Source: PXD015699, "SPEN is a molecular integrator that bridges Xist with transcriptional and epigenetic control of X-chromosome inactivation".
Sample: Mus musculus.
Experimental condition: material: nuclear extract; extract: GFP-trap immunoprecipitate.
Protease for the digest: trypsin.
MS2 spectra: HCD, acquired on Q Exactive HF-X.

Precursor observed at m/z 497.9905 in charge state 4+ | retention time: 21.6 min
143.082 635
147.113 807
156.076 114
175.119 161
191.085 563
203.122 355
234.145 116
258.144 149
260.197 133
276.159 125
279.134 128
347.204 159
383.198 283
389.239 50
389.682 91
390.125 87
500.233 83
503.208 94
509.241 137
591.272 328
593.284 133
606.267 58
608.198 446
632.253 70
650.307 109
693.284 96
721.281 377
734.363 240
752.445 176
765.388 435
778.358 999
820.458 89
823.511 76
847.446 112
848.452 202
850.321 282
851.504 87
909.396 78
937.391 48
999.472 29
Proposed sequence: ELKHHENEPANVDEATR (highly likely)
Mods: none | Calculated mass: 1987.9348 Da | Mass error: -0.9 ppm | Share of listed intensity explained: 13% | Cleavages seen: 6 of 16 | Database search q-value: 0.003 | Protein: Ribosomal biogenesis factor (Rbis, Q0VG62) | Measured neutral mass: 1987.933 Da | Order taken from the database: E1-E8, P9-A10, D13-E14, A15-T16
Peak identities:
y1	175.119
y3	347.204
y5	591.272
b8++	509.241
b10++	593.284
b11++	650.307
b8-H2O	999.472
b8-H2O++	500.233